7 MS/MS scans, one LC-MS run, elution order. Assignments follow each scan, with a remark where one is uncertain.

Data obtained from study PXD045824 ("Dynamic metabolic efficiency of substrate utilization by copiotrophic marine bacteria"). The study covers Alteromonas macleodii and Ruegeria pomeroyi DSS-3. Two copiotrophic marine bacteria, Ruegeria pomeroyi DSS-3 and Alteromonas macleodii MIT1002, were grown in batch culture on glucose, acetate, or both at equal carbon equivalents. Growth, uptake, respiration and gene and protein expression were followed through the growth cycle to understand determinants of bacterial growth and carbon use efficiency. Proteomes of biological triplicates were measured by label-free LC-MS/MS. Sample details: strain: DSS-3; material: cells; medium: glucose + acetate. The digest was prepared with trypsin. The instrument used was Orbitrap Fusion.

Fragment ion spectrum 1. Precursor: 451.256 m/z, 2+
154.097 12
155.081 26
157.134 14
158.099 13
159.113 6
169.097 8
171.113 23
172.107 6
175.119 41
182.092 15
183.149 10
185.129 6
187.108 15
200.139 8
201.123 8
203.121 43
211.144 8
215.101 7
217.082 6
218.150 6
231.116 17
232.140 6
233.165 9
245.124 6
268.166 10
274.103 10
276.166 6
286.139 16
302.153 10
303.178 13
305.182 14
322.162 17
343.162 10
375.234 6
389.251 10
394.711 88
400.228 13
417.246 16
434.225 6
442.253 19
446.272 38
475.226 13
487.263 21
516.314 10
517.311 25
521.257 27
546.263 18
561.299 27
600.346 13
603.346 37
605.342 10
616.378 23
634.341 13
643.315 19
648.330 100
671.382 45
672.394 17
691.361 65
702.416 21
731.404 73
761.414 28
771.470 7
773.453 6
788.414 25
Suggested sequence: LPGISESAK (confidence 0.90)
Peaks accounted for:
- a2, 183.149
- y2-H2O, 200.139
- y2-NH3, 201.123
- b2, 211.144
- y2, 218.150
- b3, 268.166
- y3, 305.182
- y8^2, 394.711
- y4, 434.225
- y5, 521.257
- y6, 634.341
- y7, 691.361
- y8, 788.414
Probable co-eluting peptide: AAISDAISR (2+, m/z 452.25): y1 175.119, y3 375.234, y4 446.272, y5 561.299, y6 648.330, y7 761.414

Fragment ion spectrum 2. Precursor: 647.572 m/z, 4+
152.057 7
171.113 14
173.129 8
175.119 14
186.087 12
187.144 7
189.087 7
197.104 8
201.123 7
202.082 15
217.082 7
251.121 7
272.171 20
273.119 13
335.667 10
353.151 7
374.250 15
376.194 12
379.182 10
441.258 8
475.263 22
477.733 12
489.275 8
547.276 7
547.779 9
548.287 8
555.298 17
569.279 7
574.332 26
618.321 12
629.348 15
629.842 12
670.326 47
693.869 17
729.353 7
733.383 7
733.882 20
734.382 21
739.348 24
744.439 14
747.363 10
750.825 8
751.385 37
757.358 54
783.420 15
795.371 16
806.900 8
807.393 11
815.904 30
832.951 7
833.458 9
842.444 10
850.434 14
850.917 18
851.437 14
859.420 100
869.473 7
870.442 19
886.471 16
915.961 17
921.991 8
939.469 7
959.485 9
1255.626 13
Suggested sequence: unidentified
Several fragments fit a peptide of similar m/z: VAASDRPELTSAGIVVSGGR (3+, m/z 648.02): b2 171.113, y1 175.119, y4 376.194, y5 475.263, y6 574.332, y8 744.439, b13 1255.626

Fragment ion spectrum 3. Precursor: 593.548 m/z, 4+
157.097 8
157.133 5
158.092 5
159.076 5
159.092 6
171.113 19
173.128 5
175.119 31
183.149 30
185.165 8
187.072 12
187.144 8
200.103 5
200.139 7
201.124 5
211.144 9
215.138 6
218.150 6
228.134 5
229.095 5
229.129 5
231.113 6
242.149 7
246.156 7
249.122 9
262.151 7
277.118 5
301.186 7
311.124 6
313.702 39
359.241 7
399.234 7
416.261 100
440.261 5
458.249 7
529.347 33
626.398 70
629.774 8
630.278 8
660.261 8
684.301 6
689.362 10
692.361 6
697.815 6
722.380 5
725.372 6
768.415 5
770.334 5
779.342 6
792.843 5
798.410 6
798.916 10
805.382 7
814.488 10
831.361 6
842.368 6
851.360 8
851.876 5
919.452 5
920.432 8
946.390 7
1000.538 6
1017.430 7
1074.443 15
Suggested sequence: no confident match

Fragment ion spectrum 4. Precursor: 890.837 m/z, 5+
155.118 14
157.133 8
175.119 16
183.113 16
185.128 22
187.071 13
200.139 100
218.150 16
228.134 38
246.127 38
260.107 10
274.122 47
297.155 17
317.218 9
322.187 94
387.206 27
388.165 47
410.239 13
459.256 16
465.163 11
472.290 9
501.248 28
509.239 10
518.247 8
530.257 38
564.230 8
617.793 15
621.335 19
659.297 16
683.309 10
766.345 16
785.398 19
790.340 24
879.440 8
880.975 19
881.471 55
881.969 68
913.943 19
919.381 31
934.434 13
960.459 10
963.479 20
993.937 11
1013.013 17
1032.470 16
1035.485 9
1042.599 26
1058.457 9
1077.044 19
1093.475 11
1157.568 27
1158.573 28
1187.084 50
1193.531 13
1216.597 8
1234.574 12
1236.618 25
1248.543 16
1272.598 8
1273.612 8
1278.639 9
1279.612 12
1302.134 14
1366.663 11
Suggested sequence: no reliable match

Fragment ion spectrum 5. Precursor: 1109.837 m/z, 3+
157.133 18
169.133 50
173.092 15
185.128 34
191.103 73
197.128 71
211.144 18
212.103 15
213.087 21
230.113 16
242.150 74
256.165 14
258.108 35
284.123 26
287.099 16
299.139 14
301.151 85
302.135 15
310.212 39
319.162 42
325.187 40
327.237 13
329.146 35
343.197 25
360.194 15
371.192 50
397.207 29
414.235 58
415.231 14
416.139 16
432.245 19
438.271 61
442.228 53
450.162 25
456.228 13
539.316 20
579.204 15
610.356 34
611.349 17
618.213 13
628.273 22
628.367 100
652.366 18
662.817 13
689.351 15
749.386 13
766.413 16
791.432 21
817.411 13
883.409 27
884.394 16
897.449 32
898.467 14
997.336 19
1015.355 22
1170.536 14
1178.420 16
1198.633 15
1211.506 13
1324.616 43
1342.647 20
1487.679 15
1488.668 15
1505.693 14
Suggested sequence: no confident match

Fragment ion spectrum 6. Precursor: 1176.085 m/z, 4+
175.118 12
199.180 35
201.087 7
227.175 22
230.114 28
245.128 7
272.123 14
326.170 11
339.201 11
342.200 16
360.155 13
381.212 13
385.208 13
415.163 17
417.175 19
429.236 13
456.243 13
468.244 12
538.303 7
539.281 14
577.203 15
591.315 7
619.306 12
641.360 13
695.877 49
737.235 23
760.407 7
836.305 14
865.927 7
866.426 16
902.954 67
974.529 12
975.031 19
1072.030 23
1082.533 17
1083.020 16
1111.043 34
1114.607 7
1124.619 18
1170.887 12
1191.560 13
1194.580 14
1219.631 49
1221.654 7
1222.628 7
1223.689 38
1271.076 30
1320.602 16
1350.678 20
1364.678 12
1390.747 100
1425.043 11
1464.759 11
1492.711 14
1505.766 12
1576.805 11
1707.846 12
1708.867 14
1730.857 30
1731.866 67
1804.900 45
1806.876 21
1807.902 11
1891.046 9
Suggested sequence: unknown

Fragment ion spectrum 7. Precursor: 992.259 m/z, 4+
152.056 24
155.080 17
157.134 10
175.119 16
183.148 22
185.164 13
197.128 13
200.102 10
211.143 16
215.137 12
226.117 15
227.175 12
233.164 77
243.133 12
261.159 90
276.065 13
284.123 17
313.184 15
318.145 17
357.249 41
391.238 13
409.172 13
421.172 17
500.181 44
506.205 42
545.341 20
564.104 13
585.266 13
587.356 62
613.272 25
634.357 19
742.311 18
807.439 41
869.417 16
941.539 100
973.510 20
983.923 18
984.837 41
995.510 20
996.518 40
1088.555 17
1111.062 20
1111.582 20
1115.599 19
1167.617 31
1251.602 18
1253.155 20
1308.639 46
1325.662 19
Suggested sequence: no confident match